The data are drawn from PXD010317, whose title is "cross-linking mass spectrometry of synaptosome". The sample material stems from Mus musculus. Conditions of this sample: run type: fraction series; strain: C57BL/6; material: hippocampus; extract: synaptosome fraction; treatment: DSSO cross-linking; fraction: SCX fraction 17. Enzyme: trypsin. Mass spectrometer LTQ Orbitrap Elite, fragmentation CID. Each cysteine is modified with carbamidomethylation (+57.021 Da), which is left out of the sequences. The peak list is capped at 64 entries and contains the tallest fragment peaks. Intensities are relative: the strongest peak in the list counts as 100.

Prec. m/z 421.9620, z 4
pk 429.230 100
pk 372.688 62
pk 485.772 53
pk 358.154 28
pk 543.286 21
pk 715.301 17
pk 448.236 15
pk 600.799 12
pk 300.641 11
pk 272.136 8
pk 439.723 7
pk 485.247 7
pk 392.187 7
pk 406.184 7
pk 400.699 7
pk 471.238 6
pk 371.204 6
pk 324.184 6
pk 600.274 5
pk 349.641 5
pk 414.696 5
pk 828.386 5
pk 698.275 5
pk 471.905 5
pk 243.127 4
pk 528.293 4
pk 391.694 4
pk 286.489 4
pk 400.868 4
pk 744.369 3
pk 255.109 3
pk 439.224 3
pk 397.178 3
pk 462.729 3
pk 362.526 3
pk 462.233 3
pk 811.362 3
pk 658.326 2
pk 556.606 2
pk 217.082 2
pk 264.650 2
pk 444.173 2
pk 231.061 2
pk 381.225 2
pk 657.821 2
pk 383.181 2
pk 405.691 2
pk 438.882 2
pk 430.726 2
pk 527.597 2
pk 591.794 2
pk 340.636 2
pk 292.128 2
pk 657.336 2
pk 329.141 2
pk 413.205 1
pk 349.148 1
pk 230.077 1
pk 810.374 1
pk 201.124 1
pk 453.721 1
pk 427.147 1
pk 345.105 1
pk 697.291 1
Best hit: DRVNDDLISEFPHK
Assignment confidence: confident
Modified residues: none
Molecular formula: C73H113N21O25
Matched intensity: 88%
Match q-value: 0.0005
From protein: Disks large homolog 3 (Dlg3, P70175)
Species: Mus musculus
Order taken from the database: D1-R2, P12-K14
Explained peaks: int(IS) at 201.124 | int(SE) at 217.082 | int(ND) at 230.077 | int(DD) at 231.061 | b4++ at 243.127 | b2-NH3+ at 255.109 | y4++ at 264.650 | b2+ at 272.136 | y7+++ at 286.489 | b5-NH3++ at 292.128 | b5++ at 300.641 | y8+++ at 324.184 | int(NDD) at 345.105 | b6-H2O++ at 349.148 | b6-NH3++ at 349.641 | b6++ at 358.154 | y9+++ at 362.526 | b3+ at 371.204 | y6++ at 372.688 | y3+ at 381.225 | y10+++ at 400.868 | b7-H2O++ at 405.691 | b7-NH3++ at 406.184 | b7++ at 414.696 | y7++ at 429.230 | y11+++ at 438.882 | int(VNDD) at 444.173 | b8-H2O++ at 462.233 | b8-NH3++ at 462.729 | b8++ at 471.238 | y12+++ at 471.905 | b4+ at 485.247 | y8++ at 485.772 | y4+ at 528.293 | y9++ at 543.286 | y10-H2O++ at 591.794 | b5+ at 600.274 | y10++ at 600.799 | y5+ at 657.336 | y11++ at 657.821 | y11++ M+1 at 658.326 | b6-H2O+ at 697.291 | b6-NH3+ at 698.275 | b6+ at 715.301 | y6+ at 744.369 | b7-H2O+ at 810.374 | b7-NH3+ at 811.362 | b7+ at 828.386